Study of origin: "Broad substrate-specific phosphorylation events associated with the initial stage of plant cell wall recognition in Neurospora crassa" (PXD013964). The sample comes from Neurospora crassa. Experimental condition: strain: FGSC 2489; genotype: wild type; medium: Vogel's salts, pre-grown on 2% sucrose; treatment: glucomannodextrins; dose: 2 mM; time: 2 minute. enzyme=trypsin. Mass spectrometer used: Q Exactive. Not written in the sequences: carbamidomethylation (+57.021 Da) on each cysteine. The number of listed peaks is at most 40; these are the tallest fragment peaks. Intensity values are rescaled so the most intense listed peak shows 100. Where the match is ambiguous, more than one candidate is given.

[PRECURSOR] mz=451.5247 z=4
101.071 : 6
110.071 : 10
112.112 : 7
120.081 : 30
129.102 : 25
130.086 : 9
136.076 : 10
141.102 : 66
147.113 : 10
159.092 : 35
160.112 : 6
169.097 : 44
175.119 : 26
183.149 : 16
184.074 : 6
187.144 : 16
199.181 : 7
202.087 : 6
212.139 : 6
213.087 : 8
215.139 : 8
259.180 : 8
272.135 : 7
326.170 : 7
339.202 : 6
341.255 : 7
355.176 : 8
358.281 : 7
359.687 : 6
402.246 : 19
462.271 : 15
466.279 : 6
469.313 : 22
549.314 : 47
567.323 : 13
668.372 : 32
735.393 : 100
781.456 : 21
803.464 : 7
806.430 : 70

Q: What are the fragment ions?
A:
ion	m/z
Imm-Q	101.07
Imm-Y	136.08
y1	175.12
int. IQP	339.20
b3	341.26
y3	466.28
b4	469.31
y4-H2O	549.31
y4	567.32
y5	668.37
y6	781.46

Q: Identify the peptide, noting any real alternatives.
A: KVIQPLETLLTTYKR
Estimated probability: 99%

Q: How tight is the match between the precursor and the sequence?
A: Error in ppm: +1.7 (calculated m/z 451.5239).

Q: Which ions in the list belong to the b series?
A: b3 and b4.

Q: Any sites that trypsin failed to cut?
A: 2, after K1 and K14.